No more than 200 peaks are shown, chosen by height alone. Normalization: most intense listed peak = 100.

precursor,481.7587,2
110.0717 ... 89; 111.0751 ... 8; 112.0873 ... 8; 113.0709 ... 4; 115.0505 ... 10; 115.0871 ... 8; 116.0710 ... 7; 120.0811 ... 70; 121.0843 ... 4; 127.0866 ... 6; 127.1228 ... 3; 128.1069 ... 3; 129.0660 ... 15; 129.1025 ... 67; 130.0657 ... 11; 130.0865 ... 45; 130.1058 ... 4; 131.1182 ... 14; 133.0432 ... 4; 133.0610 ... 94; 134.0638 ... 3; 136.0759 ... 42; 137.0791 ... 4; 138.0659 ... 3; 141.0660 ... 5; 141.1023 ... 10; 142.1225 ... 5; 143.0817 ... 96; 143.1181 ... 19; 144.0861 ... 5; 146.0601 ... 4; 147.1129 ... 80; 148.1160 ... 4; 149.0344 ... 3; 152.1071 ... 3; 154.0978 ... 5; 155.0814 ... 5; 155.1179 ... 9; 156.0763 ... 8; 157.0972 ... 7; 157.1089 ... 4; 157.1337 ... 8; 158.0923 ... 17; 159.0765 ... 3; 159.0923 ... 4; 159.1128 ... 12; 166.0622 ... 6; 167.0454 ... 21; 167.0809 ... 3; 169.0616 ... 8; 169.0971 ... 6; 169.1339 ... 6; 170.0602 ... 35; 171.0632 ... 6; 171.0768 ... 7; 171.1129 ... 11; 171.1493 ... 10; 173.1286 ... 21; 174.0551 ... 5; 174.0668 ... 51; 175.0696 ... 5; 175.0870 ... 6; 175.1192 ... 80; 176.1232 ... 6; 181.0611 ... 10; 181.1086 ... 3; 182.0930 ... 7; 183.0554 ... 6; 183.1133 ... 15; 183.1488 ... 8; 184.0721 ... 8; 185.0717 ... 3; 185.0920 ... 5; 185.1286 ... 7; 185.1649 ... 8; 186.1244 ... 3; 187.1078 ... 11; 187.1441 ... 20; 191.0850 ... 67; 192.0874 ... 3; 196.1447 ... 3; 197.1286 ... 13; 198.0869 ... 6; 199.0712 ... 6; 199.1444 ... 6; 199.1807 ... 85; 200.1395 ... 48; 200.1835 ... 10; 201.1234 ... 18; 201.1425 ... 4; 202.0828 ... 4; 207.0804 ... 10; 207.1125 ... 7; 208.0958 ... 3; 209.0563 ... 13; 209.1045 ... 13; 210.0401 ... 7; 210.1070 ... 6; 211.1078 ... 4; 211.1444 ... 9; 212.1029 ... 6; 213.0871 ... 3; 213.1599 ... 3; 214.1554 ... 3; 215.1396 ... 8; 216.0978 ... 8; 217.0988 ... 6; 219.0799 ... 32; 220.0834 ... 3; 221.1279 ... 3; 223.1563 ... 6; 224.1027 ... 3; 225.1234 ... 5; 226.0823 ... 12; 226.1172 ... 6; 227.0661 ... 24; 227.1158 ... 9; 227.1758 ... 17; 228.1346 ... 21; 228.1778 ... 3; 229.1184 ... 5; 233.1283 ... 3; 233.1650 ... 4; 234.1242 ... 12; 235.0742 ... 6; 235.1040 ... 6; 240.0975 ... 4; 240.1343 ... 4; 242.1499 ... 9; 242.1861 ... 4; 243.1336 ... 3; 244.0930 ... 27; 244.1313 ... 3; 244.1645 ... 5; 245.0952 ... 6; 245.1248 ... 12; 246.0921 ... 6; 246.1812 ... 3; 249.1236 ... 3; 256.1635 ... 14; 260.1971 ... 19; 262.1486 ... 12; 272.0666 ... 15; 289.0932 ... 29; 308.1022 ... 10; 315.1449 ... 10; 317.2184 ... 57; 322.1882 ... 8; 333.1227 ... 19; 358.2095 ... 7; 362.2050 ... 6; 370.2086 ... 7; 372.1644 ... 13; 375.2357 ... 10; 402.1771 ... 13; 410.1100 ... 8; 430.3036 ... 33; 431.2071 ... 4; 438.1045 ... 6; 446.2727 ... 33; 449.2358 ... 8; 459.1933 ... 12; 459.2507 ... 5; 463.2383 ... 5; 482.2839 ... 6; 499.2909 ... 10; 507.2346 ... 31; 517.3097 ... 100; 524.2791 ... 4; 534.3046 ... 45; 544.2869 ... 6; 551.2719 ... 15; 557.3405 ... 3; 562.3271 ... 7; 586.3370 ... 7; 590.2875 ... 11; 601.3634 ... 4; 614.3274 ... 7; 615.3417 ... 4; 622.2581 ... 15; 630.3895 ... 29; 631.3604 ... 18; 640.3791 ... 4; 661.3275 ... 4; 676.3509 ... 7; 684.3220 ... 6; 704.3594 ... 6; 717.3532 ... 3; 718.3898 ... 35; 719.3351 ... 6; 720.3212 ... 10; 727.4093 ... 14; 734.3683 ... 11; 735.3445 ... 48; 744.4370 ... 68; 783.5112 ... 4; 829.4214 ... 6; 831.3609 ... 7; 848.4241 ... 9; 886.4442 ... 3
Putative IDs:
1. SMNIAALSR (prob. 0.99)
Monoisotopic mass: 961.5015 Da | Precursor error: +1.4 ppm | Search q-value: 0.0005 | Residues whose order the peaks leave open: S1-M2
Explained peaks: 517.31 y5, 175.12 y1, 744.44 y7, 191.09 a2, 446.27 y4, 219.08 b2, 630.39 y6, 333.12 b3, 158.09 y1-NH3, 727.41 y7-NH3, 256.16 internal-IAA, 245.12 y2-NH3, 262.15 y2, 375.24 y3, 112.09 imm. R-NH3, 370.21 internal-NIAA, 358.21 y3-NH3, 176.12 y1 isotope, 157.11 y1-H2O, 192.09 a2 isotope, 220.08 b2 isotope

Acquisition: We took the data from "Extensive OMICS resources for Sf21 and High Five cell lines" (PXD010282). The study covers Spodoptera frugiperda and Trichoplusia ni. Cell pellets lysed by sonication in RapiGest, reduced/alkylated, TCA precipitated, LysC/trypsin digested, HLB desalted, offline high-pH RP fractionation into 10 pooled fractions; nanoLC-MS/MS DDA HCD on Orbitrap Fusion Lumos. Conditions of this sample: strain: Sf21; material: cells; extract: tryptic peptides, high pH reversed-phase prefractionated; method: MaxQuant Andromeda peak list, HCD FTMS. Enzymatic digestion was performed using trypsin. Multiply charged fragments may be listed at their singly charged m/z, since the data were charge-deconvoluted.